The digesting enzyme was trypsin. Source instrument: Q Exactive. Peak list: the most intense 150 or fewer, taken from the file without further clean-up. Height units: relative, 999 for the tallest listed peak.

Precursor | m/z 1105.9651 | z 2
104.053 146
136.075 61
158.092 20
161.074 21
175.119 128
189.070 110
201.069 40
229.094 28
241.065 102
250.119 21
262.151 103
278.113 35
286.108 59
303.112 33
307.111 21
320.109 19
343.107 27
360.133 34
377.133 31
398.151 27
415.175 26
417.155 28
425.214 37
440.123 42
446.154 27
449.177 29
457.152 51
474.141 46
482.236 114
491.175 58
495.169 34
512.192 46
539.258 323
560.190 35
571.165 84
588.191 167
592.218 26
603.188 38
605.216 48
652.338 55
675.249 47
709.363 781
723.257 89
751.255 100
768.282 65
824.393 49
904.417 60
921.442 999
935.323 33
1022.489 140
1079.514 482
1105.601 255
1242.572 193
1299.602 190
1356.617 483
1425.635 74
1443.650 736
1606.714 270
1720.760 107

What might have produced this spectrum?
MGMGNNYSGGYGTPDGLGGYSR
Confidence: near certain, 99%

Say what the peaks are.
921.442 y9+; 709.363 y7+; 1443.650 y15+; 1356.617 y14+; 1079.514 y11+; 539.258 y5+; 1606.714 y16+; 1242.572 y12+; 1299.602 y13+; 588.191 b6-NH3+; 104.053 M immonium; 1022.489 y10+; 175.119 y1+; 482.236 y4+; 189.070 b2+; 1720.760 y17+; 262.151 y2+; 751.255 b7-NH3+; 1425.635 y15-H2O+; 768.282 b7+; 136.075 Y immonium; 904.417 y9-NH3+; 491.175 b5+; 652.338 y6+; 824.393 y8+; 605.216 b6+; 425.214 y3+; 278.113 int(NY); 360.133 int(GMGN); 303.112 int(MGN); 377.133 b4+; 449.177 int(GNNY); 417.155 int(MGNN); 229.094 int(NN); 161.074 a2+; 250.119 int(NY-CO); 158.092 y1-NH3+; 320.109 b3+

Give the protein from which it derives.
RRM domain-containing protein (RCJMB04_21b18, Q5F3D2), residues 298 to 319 (not unique: other genes encoding it, 1).